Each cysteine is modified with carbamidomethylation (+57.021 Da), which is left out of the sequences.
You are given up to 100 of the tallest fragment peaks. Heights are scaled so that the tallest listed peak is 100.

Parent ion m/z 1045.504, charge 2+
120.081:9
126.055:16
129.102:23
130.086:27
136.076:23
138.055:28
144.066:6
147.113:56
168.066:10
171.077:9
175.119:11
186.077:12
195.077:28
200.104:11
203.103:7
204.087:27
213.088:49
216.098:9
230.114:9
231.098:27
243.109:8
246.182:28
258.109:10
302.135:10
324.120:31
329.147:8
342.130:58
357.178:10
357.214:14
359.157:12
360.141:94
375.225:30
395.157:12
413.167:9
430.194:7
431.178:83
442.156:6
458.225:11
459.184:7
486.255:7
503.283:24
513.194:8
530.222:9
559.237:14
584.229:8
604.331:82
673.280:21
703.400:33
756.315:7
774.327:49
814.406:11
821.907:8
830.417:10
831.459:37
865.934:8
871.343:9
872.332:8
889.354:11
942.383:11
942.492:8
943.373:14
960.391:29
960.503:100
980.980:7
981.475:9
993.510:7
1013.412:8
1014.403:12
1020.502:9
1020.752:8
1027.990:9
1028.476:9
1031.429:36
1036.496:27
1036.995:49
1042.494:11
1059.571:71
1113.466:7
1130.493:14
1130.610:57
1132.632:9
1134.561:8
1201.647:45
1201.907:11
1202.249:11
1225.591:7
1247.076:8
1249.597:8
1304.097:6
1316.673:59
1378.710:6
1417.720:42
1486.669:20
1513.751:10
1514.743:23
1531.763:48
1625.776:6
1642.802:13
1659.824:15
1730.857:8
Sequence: (+42.01)-STEAQNTDAAVEQVTQEVK
ID confidence: 99%
Runners-up: none in contention
Modifications: acetylation on the N-terminus
Share of listed intensity explained: 81%
Order taken from the database: none
Fragment ions: 960.503 y8, 360.141 b3, 431.178 b4, 604.331 y5, 1059.571 y9, 1316.673 y12, 342.130 b3-H2O, 1130.610 y10, 147.113 y1, 774.327 b7, 213.088 b2-H2O, 1036.995 parent-NH3^2, 1531.763 y14, 1201.647 y11, 1417.720 y13, 831.459 y7, 1031.429 b10, 703.400 y6, 375.225 y3, 960.391 b9, 246.182 y2, 130.086 y1-NH3, 1036.496 parent-H2O^2, 231.098 b2, 503.283 y4, 1514.743 y14-NH3, 129.102 y1-H2O, 673.280 b6, 1486.669 b14, 1659.824 y15, 357.214 y3-H2O, 1130.493 b11, 943.373 b9-NH3, 559.237 b5, 1642.802 y15-NH3, 359.157 TQE internal, 1014.403 b10-NH3, 889.354 b8, 942.383 b9-H2O, 458.225 EQVT internal, 200.104 AQ internal, 258.109 EQ internal, 357.178 VEQ internal, 302.135 TEA internal, 830.417 y15^2, 1513.751 y14-H2O, 981.475 y18^2+i, 230.114 TQ internal, 216.098 NT internal, 871.343 b8-H2O, 413.167 b4-H2O, 872.332 b8-NH3, 1013.412 b10-H2O, 243.109 QN internal, 1730.857 y16, 329.147 EAQ internal, 942.492 y8-H2O, 865.934 y16^2, 821.907 y15-NH3^2, 756.315 b7-H2O, 980.980 y18^2, 486.255 y4-NH3, 1113.466 b11-NH3, 459.184 QNTD internal, 430.194 TEAQ internal, 203.103 a2

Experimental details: The origin of the sample is Bombyx mori. Experimental condition: extract: HILIC glycopeptide enrichment, trypsin in-solution digest. Proteolysis: trypsin. The instrument in this experiment was Q Exactive HF; ions were fragmented by HCD.